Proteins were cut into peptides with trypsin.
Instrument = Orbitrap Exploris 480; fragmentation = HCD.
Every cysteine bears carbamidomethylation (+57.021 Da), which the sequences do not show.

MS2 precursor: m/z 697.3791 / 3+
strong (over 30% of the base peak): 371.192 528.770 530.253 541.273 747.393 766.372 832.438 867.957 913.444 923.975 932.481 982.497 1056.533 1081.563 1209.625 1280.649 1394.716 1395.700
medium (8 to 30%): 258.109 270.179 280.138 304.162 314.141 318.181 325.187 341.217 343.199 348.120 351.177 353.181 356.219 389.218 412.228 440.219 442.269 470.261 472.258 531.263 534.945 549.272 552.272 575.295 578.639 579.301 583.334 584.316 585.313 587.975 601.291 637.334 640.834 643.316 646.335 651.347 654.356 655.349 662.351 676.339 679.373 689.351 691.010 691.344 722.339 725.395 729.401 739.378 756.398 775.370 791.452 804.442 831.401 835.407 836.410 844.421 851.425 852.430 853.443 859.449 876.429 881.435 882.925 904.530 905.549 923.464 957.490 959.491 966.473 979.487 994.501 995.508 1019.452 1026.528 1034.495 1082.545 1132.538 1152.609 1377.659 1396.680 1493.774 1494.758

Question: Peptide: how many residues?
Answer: Its length is 20 residues.

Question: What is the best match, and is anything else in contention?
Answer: LIEAGLVNAGAVEQALEHQK
Confidence in the match: 99%

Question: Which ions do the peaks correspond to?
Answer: y18++ 932.481, y11 1209.625, y16++ 832.438, y17++ 867.957, y14++ 747.393, y13 1394.716, y8 982.497, y18-NH3++ 923.975, y4 541.273, y9 1081.563, y12 1280.649, int. IEAG 371.192, y3 412.228, y10 1152.609, y13-NH3++ 689.351, y12++ 640.834, y5 654.356, int. EAG 258.109, y6 725.395, y7 853.443, b3 356.219, y17-NH3++ 859.449, y14 1493.774, int. AGLV 341.217, y5-NH3 637.334, int. GLV 270.179

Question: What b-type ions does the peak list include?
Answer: b3.

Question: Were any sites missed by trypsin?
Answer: The peptide contains none.